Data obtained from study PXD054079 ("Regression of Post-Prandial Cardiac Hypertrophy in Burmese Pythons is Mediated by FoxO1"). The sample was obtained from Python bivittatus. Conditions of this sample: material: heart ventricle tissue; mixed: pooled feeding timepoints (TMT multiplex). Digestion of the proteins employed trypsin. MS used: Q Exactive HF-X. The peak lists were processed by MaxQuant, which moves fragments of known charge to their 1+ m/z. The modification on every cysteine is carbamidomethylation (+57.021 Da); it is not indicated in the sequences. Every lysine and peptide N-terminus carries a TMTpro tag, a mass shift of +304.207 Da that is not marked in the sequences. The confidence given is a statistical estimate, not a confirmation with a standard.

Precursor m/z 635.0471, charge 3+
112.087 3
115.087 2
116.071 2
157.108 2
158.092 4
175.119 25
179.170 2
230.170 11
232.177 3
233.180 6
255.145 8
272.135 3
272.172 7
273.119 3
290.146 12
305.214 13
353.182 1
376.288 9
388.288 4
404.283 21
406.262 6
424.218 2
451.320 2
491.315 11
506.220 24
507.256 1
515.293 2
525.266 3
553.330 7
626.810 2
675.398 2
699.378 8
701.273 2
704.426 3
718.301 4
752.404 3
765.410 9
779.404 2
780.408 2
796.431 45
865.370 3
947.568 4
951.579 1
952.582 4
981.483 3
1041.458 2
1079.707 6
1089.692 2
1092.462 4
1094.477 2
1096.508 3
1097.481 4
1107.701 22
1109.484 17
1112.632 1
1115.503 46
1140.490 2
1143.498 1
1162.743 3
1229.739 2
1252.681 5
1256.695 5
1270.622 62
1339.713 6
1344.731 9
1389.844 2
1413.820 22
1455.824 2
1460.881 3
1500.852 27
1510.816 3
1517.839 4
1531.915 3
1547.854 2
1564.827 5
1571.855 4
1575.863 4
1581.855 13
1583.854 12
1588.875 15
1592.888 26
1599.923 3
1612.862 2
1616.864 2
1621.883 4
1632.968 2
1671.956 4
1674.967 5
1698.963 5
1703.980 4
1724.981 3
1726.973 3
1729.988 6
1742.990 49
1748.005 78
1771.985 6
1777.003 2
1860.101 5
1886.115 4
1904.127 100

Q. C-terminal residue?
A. Arginine (R)

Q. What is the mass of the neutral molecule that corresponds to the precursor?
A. It is 1902.119 Da, since (m/z − 1.00728) × 3 gives that value.

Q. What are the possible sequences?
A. VSPSKPPSAATPR (secure, 99%)

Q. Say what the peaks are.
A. 175.119: y1; 272.172: y2; 515.293: y5; 699.378: y7; 796.431: y8; 404.283: b1; 491.315: b2; 675.398: b4; 1107.701: b5; 157.108: y1-18; 158.092: y1-17; 255.145: y2-17; 779.404: y8-17; 1089.692: b5-18; 376.288: a1; 1079.707: a5; 112.087: Imm-R-17; 305.214: cleaved tag

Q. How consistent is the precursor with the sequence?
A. Theoretical m/z = 635.0467, thus error = +0.6 ppm.

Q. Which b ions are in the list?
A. b1, b2, b4 and b5.

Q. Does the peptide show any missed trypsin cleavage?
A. No.

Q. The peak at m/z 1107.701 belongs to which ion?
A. The signal at m/z 1107.701 corresponds to b5, namely the first 5 residues (VSPSK), charge 1+.